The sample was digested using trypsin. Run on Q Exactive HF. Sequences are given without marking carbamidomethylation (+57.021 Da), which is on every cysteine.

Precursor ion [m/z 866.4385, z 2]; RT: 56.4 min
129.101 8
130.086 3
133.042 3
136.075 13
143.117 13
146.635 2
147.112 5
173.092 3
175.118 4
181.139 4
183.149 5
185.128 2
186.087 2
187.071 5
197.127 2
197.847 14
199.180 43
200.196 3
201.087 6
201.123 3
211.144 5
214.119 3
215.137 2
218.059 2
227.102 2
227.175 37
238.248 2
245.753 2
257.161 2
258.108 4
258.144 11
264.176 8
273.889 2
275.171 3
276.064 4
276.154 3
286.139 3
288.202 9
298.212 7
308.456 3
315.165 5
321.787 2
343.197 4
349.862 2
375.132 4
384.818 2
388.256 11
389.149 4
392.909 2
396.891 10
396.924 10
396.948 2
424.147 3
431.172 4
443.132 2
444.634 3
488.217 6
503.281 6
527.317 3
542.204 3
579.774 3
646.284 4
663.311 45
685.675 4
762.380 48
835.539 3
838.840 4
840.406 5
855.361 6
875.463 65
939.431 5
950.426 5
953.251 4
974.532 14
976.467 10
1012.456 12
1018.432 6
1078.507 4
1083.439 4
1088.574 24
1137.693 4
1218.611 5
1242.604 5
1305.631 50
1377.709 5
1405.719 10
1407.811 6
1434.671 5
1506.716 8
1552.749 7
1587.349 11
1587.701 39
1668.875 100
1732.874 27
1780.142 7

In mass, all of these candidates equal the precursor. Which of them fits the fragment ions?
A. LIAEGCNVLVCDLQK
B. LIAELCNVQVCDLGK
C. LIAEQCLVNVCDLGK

Best fit: A

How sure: 99%
Peak labels: 147.112 -> y(1), 275.171 -> y(2), 388.256 -> y(3), 503.281 -> y(4), 663.311 -> y(5), 762.380 -> y(6), 875.463 -> y(7), 974.532 -> y(8), 1088.574 -> y(9), 1305.631 -> y(11), 1434.671 -> y(12), 227.175 -> b(2), 298.212 -> b(3), 129.101 -> y(1)-H2O, 130.086 -> y(1)-NH3, 257.161 -> y(2)-H2O, 258.144 -> y(2)-NH3, 646.284 -> y(5)-NH3, 199.180 -> a(2), 173.092 -> int(AE-CO), 185.128 -> int(IA), 187.071 -> int(EG), 201.087 -> int(AE), 214.119 -> int(NV), 218.059 -> int(GC), 258.108 -> int(AEG), 276.064 -> int(CD), 375.132 -> int(VCD), 389.149 -> int(CDL), 431.172 -> int(GCNV), 488.217 -> int(LVCD), 133.042 -> imm. C(cam)